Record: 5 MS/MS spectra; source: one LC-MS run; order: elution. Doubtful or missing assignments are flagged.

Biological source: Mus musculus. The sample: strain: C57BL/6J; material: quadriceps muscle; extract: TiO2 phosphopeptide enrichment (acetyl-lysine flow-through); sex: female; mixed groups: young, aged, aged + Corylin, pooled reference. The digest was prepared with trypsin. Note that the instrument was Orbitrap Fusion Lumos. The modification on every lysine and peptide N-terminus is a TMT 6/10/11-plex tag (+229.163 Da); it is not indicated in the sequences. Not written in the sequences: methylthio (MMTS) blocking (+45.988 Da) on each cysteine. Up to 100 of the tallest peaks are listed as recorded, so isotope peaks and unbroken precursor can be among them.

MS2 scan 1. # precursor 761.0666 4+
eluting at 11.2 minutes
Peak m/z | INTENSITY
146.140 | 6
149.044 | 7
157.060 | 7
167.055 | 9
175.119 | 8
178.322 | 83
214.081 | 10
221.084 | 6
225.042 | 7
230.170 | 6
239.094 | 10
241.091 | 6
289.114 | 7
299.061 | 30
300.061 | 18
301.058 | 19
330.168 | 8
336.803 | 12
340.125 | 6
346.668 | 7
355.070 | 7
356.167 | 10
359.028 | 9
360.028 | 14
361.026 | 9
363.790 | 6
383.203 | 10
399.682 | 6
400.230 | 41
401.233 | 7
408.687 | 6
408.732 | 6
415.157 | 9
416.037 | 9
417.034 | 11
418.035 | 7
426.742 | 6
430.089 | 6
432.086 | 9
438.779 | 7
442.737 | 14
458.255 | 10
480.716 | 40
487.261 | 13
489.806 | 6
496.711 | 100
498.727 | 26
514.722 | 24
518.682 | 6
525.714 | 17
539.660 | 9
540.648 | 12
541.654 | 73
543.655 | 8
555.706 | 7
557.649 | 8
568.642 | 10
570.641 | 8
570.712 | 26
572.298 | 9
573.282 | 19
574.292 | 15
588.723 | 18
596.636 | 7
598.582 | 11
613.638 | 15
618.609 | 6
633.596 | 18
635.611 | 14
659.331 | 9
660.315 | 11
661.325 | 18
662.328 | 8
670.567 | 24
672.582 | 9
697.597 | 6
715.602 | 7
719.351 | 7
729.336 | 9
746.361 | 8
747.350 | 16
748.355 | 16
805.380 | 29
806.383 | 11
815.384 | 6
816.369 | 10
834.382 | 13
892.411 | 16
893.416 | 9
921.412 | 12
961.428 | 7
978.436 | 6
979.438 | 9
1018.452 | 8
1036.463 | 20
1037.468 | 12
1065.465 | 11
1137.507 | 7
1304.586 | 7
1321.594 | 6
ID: GGGGNSSSSGSGSGSGSGS(ph)PSTGSSGSSSSPGAR
Conf.: 20%
Close rivals: GGGGNSSSS(ph)GSGSGSGSGSPSTGSSGSSSSPGAR (confidence 20%); GGGGNSSS(ph)SGSGSGSGSGSPSTGSSGSSSSPGAR (confidence 15%); GGGGNSSSSGS(ph)GSGSGSGSPSTGSSGSSSSPGAR (confidence 10%); other (confidence 35%)
The peaks do not settle the modification site.
Fragment annotation (first sequence): 175.119 y1 | 230.170 whole tag | 383.203 y4-NH3 | 400.230 y4 | 401.233 y4 isotope | 458.255 b4 | 487.261 y5 | 572.298 b5 | 659.331 b6 | 661.325 y7 | 662.328 y7 isotope | 729.336 b7-NH3 | 746.361 b7 | 805.380 y9 | 806.383 y9 isotope | 815.384 b8-H2O | 816.369 b8-NH3 | 892.411 y10 | 893.416 y10 isotope | 961.428 y11-H2O | 979.438 y11 | 1018.452 y12-H2O | 1036.463 y12 | 1037.468 y12 isotope | 1137.507 y13 | 1321.594 y15

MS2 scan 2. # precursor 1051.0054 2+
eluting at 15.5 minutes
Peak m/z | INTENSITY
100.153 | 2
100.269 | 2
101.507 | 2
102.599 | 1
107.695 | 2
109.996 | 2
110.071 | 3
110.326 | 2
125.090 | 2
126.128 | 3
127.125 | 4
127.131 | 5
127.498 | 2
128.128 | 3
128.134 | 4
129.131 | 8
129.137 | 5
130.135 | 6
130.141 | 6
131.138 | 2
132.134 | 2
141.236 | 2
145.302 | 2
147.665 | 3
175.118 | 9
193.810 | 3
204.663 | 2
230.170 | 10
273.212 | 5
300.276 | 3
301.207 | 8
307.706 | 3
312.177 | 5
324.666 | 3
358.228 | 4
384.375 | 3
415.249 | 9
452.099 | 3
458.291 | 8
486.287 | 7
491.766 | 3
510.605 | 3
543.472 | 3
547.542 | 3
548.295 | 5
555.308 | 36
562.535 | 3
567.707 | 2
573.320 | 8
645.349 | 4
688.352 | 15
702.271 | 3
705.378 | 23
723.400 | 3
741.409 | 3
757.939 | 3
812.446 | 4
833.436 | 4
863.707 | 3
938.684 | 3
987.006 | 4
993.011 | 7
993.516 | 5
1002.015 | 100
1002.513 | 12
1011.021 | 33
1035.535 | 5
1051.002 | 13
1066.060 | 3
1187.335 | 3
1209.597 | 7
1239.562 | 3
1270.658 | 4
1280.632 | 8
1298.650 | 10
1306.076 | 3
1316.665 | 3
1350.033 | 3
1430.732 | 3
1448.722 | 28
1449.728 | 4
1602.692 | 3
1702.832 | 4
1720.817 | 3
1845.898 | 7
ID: AGGAS(ph)PAASSTTQPPAQHR
Conf.: 95%
Protein match: Interferon regulatory factor 2-binding protein 1 (Irf2bp1, Q8R3Y8)
Fragment annotation: 110.071 imm. H | 126.128 reporter ion | 127.125 reporter ion | 127.131 reporter ion | 128.128 reporter ion | 128.134 reporter ion | 129.131 reporter ion | 129.137 reporter ion | 130.135 reporter ion | 130.141 reporter ion | 131.138 reporter ion | 175.118 y1 | 230.170 whole tag | 273.212 a1 | 301.207 b1 | 312.177 y2 | 358.228 b2 | 415.249 b3 | 458.291 a4 | 486.287 b4 | 555.308 b5-H3PO4 | 688.352 y6-NH3 | 705.378 y6 | 723.400 b7-H3PO4 | 833.436 y7 | 1002.015 parent-H3PO4++ | 1002.513 parent-H3PO4++ isotope | 1035.535 y9 | 1051.002 parent++ | 1209.597 y11 | 1280.632 y12 | 1298.650 b13-H3PO4 | 1448.722 y14 | 1449.728 y14 isotope | 1702.832 y18-H3PO4

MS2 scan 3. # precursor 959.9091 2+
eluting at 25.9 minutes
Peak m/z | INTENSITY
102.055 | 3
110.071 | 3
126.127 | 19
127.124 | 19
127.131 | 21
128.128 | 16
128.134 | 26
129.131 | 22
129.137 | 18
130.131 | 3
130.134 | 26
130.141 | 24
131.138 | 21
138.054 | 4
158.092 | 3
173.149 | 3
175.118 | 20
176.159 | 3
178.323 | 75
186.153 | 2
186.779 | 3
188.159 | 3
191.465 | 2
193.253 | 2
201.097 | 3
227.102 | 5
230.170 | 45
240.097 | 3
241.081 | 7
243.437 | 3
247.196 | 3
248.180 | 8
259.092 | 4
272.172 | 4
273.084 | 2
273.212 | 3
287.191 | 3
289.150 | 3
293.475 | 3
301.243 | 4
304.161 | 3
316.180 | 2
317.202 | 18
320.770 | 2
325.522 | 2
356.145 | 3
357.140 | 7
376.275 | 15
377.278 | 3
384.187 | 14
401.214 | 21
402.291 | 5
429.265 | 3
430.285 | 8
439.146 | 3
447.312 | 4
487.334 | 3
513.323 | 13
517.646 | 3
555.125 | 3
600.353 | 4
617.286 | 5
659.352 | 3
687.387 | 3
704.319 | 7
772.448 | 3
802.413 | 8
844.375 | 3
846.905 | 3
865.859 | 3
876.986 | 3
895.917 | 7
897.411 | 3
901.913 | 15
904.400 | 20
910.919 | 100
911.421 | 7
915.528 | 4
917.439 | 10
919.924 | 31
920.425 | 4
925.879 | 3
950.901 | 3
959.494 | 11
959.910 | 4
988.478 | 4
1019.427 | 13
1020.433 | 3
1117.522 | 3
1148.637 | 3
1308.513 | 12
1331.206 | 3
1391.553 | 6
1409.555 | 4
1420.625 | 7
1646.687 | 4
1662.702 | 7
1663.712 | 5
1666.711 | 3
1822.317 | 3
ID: SLT(ph)SSDDAESSEPER
Conf.: 98%
Protein match: Biorientation of chromosomes in cell division protein 1-like 1 (Bod1l, E9Q6J5)
Fragment annotation: 102.055 imm. E | 126.127 reporter ion | 127.124 reporter ion | 127.131 reporter ion | 128.128 reporter ion | 128.134 reporter ion | 129.131 reporter ion | 129.137 reporter ion | 130.131 reporter ion | 130.134 reporter ion | 130.141 reporter ion | 131.138 reporter ion | 158.092 y1-NH3 | 175.118 y1 | 227.102 int. EP | 230.170 whole tag | 304.161 y2 | 317.202 b1 | 356.145 int. EPE | 384.187 y3-NH3 | 401.214 y3 | 402.291 a2 | 430.285 b2 | 513.323 b3-H3PO4 | 600.353 b4-H3PO4 | 617.286 y5 | 687.387 b5-H3PO4 | 704.319 y6 | 802.413 b6-H3PO4 | 904.400 y8 | 910.919 parent-H3PO4++ | 911.421 parent-H3PO4++ isotope | 917.439 b7-H3PO4 | 950.901 parent-H2O++ | 959.910 parent++ | 988.478 b8-H3PO4 | 1019.427 y9 | 1020.433 y9 isotope | 1117.522 b9-H3PO4 | 1308.513 y12 | 1391.553 y13-H3PO4 | 1420.625 b12-H3PO4

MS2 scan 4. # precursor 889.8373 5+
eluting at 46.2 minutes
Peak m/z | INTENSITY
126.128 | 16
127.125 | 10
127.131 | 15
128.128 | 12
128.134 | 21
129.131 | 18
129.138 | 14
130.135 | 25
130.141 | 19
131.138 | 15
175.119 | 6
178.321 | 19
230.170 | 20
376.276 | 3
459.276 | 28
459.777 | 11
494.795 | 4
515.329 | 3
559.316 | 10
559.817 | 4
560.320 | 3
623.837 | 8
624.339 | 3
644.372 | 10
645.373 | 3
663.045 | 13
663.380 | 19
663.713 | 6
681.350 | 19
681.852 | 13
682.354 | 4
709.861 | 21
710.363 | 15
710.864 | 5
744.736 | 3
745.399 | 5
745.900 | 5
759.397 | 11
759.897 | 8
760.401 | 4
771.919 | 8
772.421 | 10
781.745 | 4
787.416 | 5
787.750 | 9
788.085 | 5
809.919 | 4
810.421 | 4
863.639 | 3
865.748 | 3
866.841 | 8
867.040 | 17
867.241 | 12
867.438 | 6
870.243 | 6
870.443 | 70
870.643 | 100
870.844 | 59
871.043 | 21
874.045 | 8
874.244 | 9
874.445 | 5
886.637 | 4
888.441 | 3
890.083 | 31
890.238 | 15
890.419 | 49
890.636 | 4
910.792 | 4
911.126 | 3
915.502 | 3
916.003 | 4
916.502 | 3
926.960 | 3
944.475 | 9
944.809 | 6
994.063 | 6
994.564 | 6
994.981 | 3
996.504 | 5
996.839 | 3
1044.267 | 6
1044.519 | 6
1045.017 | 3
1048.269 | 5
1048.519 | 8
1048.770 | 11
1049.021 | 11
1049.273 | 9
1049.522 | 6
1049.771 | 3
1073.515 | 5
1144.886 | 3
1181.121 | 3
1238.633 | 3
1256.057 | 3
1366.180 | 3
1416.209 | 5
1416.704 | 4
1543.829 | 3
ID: QKSDAEEDGVTGS(ph)QDEEDSKPKAEEDEILNR
Conf.: 90%
Close rivals: QKSDAEEDGVT(ph)GSQDEEDSKPKAEEDEILNR (confidence 10%)
The peaks do not settle the modification site.
Protein match: Calnexin (Canx, P35564)
Fragment annotation (first sequence): 126.128 reporter ion | 127.125 reporter ion | 127.131 reporter ion | 128.128 reporter ion | 128.134 reporter ion | 129.131 reporter ion | 129.138 reporter ion | 130.135 reporter ion | 130.141 reporter ion | 131.138 reporter ion | 175.119 y1 | 230.170 whole tag | 459.276 b4++ | 459.777 b4++ isotope | 494.795 b5++ | 515.329 y4 | 559.316 b6++ | 559.817 b6++ isotope | 560.320 int. KSD | 623.837 b7++ | 624.339 b7++ isotope | 644.372 y5 | 645.373 y5 isotope | 663.045 y13+++ | 663.380 y13+++ isotope | 663.713 y13+++ 2nd isotope | 681.350 b8++ | 681.852 b8++ isotope | 682.354 b8++ 2nd isotope | 709.861 b9++ | 710.363 b9++ isotope | 710.864 b9++ 2nd isotope | 759.397 y6 | 760.401 y6 isotope | 771.919 y11++ | 772.421 y11++ isotope | 787.416 y16+++ | 787.750 y16+++ isotope | 788.085 y16+++ 2nd isotope | 809.919 b11++ | 810.421 b11++ isotope | 870.243 parent-H3PO4^5 | 994.063 y13++ | 994.564 y13++ isotope

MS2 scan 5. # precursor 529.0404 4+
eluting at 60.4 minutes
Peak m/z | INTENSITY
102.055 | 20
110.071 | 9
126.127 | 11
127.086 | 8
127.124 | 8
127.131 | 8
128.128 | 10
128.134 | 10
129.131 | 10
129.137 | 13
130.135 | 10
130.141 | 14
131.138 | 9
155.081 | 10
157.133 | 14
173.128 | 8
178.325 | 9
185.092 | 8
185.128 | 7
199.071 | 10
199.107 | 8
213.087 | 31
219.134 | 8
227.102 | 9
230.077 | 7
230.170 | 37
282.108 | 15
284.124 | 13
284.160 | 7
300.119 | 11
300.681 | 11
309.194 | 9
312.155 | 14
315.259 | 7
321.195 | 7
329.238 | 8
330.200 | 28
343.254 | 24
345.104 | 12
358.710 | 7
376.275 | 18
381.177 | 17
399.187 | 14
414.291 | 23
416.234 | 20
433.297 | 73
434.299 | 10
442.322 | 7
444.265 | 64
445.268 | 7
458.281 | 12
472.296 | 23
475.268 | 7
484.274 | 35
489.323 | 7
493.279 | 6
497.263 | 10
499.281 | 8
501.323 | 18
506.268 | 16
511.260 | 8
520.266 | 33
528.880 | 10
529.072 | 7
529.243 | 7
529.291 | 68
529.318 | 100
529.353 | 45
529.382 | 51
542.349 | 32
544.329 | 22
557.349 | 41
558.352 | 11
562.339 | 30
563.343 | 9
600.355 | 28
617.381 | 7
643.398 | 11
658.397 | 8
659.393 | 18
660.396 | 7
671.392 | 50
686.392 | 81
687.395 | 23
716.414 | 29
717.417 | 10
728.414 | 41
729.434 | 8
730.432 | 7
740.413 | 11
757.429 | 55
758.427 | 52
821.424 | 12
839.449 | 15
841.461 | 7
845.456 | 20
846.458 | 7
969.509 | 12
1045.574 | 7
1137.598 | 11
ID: VDIEAPDVSIEGPEGK
Conf.: 99%
Protein match: AHNAK nucleoprotein (Ahnak, E9Q616)
Fragment annotation: 102.055 imm. E | 126.127 reporter ion | 127.124 reporter ion | 127.131 reporter ion | 128.128 reporter ion | 128.134 reporter ion | 129.131 reporter ion | 129.137 reporter ion | 130.135 reporter ion | 130.141 reporter ion | 131.138 reporter ion | 230.170 whole tag | 284.124 int. APD | 312.155 int. PDV | 321.195 y4-H2O++ | 329.238 b1 | 330.200 y4++ | 358.710 y5++ | 376.275 y1 | 399.187 int. PDVS | 433.297 y2 | 434.299 y2 isotope | 444.265 b2 | 445.268 b2 isotope | 544.329 y3-H2O | 557.349 b3 | 558.352 b3 isotope | 562.339 y3 | 563.343 y3 isotope | 658.397 a4 | 659.393 y4 | 660.396 y4 isotope | 686.392 b4 | 687.395 b4 isotope | 716.414 y5 | 717.417 y5 isotope | 729.434 a5 | 730.432 a5 isotope | 757.429 b5 | 758.427 b5 isotope | 845.456 y6 | 846.458 y6 isotope | 969.509 b7 | 1045.574 y8 | 1137.598 b9-H2O